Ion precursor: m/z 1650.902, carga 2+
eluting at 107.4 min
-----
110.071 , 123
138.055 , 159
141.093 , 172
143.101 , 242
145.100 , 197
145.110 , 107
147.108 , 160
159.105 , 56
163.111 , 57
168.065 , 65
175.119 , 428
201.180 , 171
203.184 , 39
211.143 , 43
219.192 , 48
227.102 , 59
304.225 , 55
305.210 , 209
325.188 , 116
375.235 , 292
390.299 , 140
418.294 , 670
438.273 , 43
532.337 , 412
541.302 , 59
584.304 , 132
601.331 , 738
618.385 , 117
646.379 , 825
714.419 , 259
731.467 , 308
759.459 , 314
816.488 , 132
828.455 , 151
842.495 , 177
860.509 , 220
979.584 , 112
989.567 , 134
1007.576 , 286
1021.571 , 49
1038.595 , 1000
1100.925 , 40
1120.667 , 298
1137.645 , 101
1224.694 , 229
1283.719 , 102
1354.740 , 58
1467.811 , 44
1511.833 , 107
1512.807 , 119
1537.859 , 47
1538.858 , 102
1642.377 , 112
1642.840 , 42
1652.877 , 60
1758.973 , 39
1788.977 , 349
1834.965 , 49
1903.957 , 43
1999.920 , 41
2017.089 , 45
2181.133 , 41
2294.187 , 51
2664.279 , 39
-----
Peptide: [+304.2054]-LNNLTFLYLDHNALESVPLNLPESLR via the M+1 peak (50%); alternatively [+304.2054]-LNNLTFLYLDHN[+0.9840]ALESVPLNLPESLR (35%)
Protein's organism: Homo sapiens
Explained peaks for the leading candidate:
  110.07 H immonium
  175.12 y1+
  211.14 internal-PL
  227.10 internal-PE
  305.21 whole tag
  325.19 internal-PLN
  375.24 y3+
  390.30 a1+
  418.29 b1+
  532.34 b2+
  584.30 y5-NH3+
  601.33 y5+
  618.39 a3+
  646.38 b3+
  714.42 y6+
  731.47 a4+
  759.46 b4+
  828.46 y7+
  842.50 b5-H2O+
  860.51 b5+
  979.58 a6+
  989.57 b6-H2O+
  1007.58 b6+
  1021.57 y9-NH3+
  1038.60 y9+
  1120.67 b7+
  1137.65 y10+
  1224.69 y11+
  1283.72 b8+
  1511.83 b10+
  1537.86 y14+
  1538.86 y14+ M+1
  1788.98 y16+
  1903.96 y17+
  2017.09 y18+

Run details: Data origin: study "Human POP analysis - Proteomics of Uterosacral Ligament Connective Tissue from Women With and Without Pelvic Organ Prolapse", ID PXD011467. Derived from Homo sapiens. Conditions of this sample: material: uterosacral ligament connective tissue. The sample was digested using trypsin. Spectrometer: Q Exactive.